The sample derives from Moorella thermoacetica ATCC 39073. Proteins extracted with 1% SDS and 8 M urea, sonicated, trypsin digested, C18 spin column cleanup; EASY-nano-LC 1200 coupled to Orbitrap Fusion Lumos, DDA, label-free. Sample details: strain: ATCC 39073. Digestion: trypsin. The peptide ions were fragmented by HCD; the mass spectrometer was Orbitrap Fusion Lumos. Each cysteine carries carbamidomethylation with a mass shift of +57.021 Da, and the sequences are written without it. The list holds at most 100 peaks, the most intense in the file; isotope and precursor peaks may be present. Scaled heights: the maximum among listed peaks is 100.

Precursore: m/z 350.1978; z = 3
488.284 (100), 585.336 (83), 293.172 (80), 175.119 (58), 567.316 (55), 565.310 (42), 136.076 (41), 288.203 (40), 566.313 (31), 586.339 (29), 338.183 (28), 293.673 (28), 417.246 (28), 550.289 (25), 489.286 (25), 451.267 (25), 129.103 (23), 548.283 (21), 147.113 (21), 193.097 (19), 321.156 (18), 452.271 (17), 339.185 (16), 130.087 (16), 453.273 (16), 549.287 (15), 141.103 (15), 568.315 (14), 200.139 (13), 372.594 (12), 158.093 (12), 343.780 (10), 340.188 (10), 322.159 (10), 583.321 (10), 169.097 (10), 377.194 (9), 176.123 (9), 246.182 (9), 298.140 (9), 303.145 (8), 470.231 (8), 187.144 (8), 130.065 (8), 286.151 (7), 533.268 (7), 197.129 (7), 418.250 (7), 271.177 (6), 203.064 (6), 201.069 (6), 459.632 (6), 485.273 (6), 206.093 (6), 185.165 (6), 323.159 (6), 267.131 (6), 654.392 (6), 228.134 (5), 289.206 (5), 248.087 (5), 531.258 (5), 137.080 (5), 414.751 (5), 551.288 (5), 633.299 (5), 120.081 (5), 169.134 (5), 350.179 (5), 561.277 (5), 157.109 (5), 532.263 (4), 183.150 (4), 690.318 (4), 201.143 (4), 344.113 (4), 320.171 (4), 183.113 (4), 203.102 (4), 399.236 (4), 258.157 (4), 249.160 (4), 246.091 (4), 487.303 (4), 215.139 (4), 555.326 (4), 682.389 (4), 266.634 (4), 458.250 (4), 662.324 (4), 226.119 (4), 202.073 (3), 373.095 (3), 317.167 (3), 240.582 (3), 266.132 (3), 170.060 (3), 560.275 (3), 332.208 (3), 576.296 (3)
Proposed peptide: GYRPSELVK
How sure: 0.90
Molecular formula: C47H77N13O14 | Calculated monoisotopic mass: 1047.5713 Da | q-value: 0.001 | Order taken from the database: G1-Y2, P4-S5
Marked peaks:
| m/z | ion |
|---|---|
| 129.103 | y1-H2O |
| 130.087 | y1-NH3 |
| 136.076 | imm. Y |
| 137.080 | imm. Y 13C |
| 147.113 | y1 |
| 193.097 | a2 |
| 246.182 | y2 |
| 377.194 | b3 |
| 414.751 | y7²⁺ |
| 561.277 | b5 |
| 662.324 | a6 |
| 690.318 | b6 |